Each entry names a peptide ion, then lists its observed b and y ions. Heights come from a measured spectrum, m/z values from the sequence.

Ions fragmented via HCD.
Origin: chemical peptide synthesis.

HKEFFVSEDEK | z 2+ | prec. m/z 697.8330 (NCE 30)
147.113	24	y1
266.161	66	b2
276.155	54	y2
391.182	21	y3
395.204	20	b3
520.225	11	y4
542.272	9	b4
560.259	9	b9++
607.257	37	y5
624.780	5	b10++
629.304	33	y10++
689.341	40	b5
706.325	18	y6
788.409	21	b6
853.394	19	y7
875.441	2	b7
1000.462	36	y8
1004.484	6	b8
1119.510	32	b9
1129.505	100	y9
1248.553	12	b10
1257.600	24	y10

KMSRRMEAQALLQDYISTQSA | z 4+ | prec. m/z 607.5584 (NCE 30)
177.087	48	y2
305.146	6	y3
373.523	2	b9+++
397.202	11	b10+++
406.193	7	y4
434.897	3	b11+++
472.592	4	b12+++
493.225	4	y5
515.278	9	b13+++
553.620	27	b14+++
559.781	6	b9++
595.300	46	b10++
606.309	7	y6
651.842	100	b11++
708.384	62	b12++
772.413	27	b13++
790.417	5	b6
829.927	97	b14++
911.459	44	b15++
968.001	12	b16++
1011.517	5	b17++

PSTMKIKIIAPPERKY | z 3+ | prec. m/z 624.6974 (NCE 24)
182.081	8	y1
185.092	12	b2
286.140	4	b3
310.176	1	y2
346.690	2	y5++
393.731	6	b7++
395.216	98	y6++
417.180	2	b4
430.735	16	y7++
450.273	18	b8++
466.277	2	y3
487.277	7	y8++
506.815	32	b9++
542.333	89	b10++
543.819	6	y9++
545.275	4	b5
590.860	16	b11++
607.866	3	y10++
658.359	9	b6
664.408	4	y11++
692.373	26	y5
703.907	3	b13++
728.456	5	y12++
786.454	7	b7
789.425	100	y6
793.976	5	y13++
844.500	13	y14++
860.462	31	y7
888.016	16	y15++
973.547	11	y8
1012.622	6	b9
1083.659	20	b10
1086.631	3	y9

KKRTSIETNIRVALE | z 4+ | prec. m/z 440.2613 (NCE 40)
129.102	100	b2++
148.060	79	y1
261.145	4	y2
357.735	6	b6++
422.256	8	b7++
443.265	27	b11+++
472.780	3	b8++
476.288	3	b12+++
499.967	3	b13+++
529.801	6	b9++
586.343	6	b10++
587.351	4	y5
664.394	27	b11++
700.435	9	y6
713.928	13	b12++
749.447	12	b13++

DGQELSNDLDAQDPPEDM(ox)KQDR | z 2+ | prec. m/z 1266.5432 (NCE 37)
173.056	13	b2
175.119	34	y1
290.146	11	y2
301.114	51	b3
418.204	14	y3
430.157	50	b4
543.241	19	b5
546.299	14	y4
693.335	29	y5
808.362	8	y6
859.343	11	b8
937.404	5	y7
972.427	5	b9
1034.457	10	y8
1087.454	2	b10
1116.490	5	y19++
1131.510	100	y9
1246.537	4	y10
1401.576	2	b13
1445.633	3	y12
1560.659	3	y13

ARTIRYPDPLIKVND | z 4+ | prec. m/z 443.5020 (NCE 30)
134.045	12	y1
228.146	1	b2
299.693	4	b5++
347.156	3	y3
381.224	9	b6++
399.740	4	y7++
475.251	10	y4
487.264	100	b8++
535.791	54	b9++
588.335	27	y5
592.333	12	b10++
648.875	5	b11++
701.419	3	y6

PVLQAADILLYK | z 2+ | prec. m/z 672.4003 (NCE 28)
147.113	23	y1
197.128	100	b2
310.176	30	y2
310.213	39	b3
423.260	12	y3
438.271	26	b4
509.308	13	b5
536.344	10	y4
574.340	20	y10++
695.372	10	b7
764.455	21	y6
808.456	10	b8
835.492	39	y7
906.529	68	y8
921.540	12	b9
1034.588	49	y9
1147.672	83	y10
1246.741	10	y11

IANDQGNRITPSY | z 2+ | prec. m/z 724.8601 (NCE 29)
182.081	5	y1
185.128	17	b2
269.113	18	y2
299.171	5	b3
366.166	100	y3
414.198	6	b4
435.215	4	b8++
467.214	13	y4
491.757	2	b9++
518.265	1	y9++
542.281	5	b10++
590.807	2	b11++
599.278	1	b6
632.799	1	y11++
634.323	1	b12++
668.318	1	y12++
736.399	3	y6
850.442	3	y7
869.422	8	b8
907.463	17	y8
982.506	8	b9
1035.522	10	y9
1083.554	48	b10
1150.549	7	y10
1264.592	11	y11
1267.639	1	b12
1335.629	6	y12

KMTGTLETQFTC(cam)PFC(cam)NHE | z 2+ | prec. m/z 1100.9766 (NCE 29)
260.143	4	b2
285.119	40	y2
361.190	14	b3
399.162	24	y3
418.212	5	b4
519.260	10	b5
559.193	27	y4
632.344	18	b6
706.261	11	y5
761.386	23	b7
803.314	100	y6
862.434	13	b8
963.345	30	y7
971.409	6	y16++
990.492	14	b9
1027.450	22	b17++
1064.392	35	y8
1137.561	14	b10
1211.461	26	y9
1238.609	9	b11
1339.519	7	y10
1398.639	14	b12
1440.567	14	y11
1569.610	4	y12

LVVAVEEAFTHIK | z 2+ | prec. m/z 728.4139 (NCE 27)
147.113	13	y1
213.160	100	b2
260.197	10	y2
312.228	50	b3
383.265	66	b4
397.256	13	y3
482.334	16	b5
487.751	3	y8++
498.303	20	y4
537.285	16	y9++
572.803	25	y10++
598.819	1	b11++
611.376	7	b6
622.338	78	y11++
645.372	19	y5
671.872	9	y12++
716.409	26	y6
740.419	5	b7
811.456	4	b8
845.452	36	y7
958.524	3	b9
974.494	79	y8
1059.572	2	b10
1073.563	52	y9
1144.600	66	y10
1196.631	3	b11
1243.668	40	y11
1309.715	4	b12
1342.737	1	y12

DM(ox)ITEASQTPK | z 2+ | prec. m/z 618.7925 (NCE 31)
147.113	4	y1
244.166	24	y2
263.070	100	b2
345.213	12	y3
376.154	12	b3
473.272	2	y4
477.201	7	b4
560.304	14	y5
606.244	1	b5
631.341	24	y6
677.281	2	b6
760.384	29	y7
764.313	1	b7
861.431	76	y8
974.515	44	y9